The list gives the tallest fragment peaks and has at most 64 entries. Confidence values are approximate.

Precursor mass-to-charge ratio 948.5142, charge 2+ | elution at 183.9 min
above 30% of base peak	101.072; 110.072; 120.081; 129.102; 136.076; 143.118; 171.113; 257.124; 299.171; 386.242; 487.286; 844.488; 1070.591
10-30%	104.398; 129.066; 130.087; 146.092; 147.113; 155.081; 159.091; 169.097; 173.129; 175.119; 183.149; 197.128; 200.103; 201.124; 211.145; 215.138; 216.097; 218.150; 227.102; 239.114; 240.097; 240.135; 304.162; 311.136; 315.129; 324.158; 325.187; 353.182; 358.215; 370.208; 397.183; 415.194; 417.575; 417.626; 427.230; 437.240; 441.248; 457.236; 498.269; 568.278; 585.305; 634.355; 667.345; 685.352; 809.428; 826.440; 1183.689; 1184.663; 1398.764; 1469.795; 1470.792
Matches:
#1 GLQQASQLPEPIFTPAAK, 0.99
PTMs: none
Precursor error: -0.7 ppm
Bonds covered: 13 of 17
From protein: Phosphoribosylaminoimidazole-succinocarboxamide synthase (purC, Q7WMI1)
Observed mass: 1895.014 Da
Stretches of unproven order: G1-L2, P9-E10, P11-I12, P15-A16
What each peak is:
101.07  imm Q
120.08  imm F
129.10  y1-H2O
130.09  y1-NH3
143.12  a2
147.11  y1
169.10  internal PA
171.11  b2
183.15  internal LP-CO
200.10  internal QA
201.12  y2-NH3
211.15  internal LP
216.10  internal SQ
218.15  y2
227.10  internal PE
240.14  internal PAA
257.12  internal QQ
299.17  b3
324.16  internal PEP
358.22  internal PIF
370.21  internal LQQ
386.24  y4
415.19  internal QQAS
427.23  b4
437.24  internal LPEP
441.25  internal LQQA
487.29  y5
498.27  b5
568.28  b6-NH3
585.31  b6
634.36  y6
685.35  internal PEPIFT
809.43  b8-NH3
826.44  b8
844.49  y8
1070.59  y10
1183.69  y11
1398.76  y13
1469.80  y14
1470.79  y14 iso1

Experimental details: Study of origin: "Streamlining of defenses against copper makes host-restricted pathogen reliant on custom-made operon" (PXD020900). The sample comes from Bordetella bronchiseptica. Sample conditions: material: cells; medium: Stainer-Scholte medium. The sample was digested using trypsin. Data acquired on Q Exactive.